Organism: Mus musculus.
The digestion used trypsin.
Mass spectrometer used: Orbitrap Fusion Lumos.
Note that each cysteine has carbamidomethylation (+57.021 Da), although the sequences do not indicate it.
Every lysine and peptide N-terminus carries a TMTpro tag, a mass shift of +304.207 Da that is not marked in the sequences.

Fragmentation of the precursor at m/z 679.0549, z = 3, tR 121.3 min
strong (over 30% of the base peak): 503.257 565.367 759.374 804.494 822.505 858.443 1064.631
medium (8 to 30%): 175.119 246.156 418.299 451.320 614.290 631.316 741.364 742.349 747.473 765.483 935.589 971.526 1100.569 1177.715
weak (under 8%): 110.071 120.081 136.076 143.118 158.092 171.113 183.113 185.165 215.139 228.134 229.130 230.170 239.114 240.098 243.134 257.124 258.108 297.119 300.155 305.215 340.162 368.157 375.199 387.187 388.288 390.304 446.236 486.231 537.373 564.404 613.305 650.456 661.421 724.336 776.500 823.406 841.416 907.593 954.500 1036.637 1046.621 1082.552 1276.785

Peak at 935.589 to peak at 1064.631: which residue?
The separation is 129.042, consistent with glutamate (E) at residue mass 129.043.

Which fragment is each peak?
y1 +R = 175.119, y2 +A = 246.156, y3 +E = 375.199, y4 +A = 446.236, y5 +G = 503.257, y6 +Q = 631.316, y7 +Q = 759.374, y8 +V = 858.443, y9 +L = 971.526, y10 +E = 1100.569, b1 +L = 418.299, b2 +F = 565.367, b4 +LS = 765.483, b5 +G = 822.505, b6 +L = 935.589, b7 +E = 1064.631, b8 +L = 1177.715, b9 +V = 1276.785, y1-NH3 = 158.092, y2-NH3 = 229.130, y5-NH3 = 486.231, y6-H2O = 613.305, y6-NH3 = 614.290, y7-H2O = 741.364, y7-NH3 = 742.349, y8-NH3 = 841.416, y9-NH3 = 954.500, y10-H2O = 1082.552, b4-H2O = 747.473, b5-H2O = 804.494, b7-H2O = 1046.621, a1 = 390.304, a2 = 537.373, a3 = 650.456, a6 = 907.593, a7 = 1036.637, int. GL-CO = 143.118, int. GL = 171.113, int. LE-CO = 215.139, int. VQ = 228.134, int. GAE-H2O = 240.098, int. LE = 243.134, int. QQ = 257.124, int. GAE = 258.108, int. GLE = 300.155, int. SGLE = 387.187, imm. F = 120.081, tag ion = 305.215

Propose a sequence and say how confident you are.
LFLSGLELVQQGAEAR
Posterior probability: 99%

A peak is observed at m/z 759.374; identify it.
That's y7 at m/z 759.374, in other words the last 7 residues (QQGAEAR), charge 1+.